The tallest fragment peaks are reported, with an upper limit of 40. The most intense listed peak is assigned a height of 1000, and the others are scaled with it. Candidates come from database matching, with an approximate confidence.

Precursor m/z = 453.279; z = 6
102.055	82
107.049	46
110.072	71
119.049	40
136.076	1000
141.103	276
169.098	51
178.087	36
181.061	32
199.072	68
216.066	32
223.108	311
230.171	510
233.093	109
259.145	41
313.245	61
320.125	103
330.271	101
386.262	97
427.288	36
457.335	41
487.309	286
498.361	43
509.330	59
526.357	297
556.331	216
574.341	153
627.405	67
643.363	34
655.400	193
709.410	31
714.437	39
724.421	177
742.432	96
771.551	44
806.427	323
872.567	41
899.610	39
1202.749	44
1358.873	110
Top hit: (tmt)-ALK(tmt)QLQGHVVDGHK(tmt)LEVR (weak, 60%)
Neutral mass: 2713.630 Da
Fragment matches: immonium E 102.06, immonium H 110.07, tag ion 230.17, b3 771.55, b4 899.61

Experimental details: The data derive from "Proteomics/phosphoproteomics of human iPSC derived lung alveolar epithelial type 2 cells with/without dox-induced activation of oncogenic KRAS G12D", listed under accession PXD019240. The sample was taken from Homo sapiens. Conditions of this sample: strain: iPSC line with NKX2-1 GFP and SFTPC tdTomato reporters; material: iPSC-derived alveolar epithelial type 2 cells; genotype: doxycycline-inducible KRAS G12D in AAVS1; extract: whole proteome; tmt mix: doxycycline vs vehicle. Enzyme: trypsin. Data acquired on Q Exactive HF-X. Processing: isotope clusters collapsed and converted to charge 1; other peaks left as measured.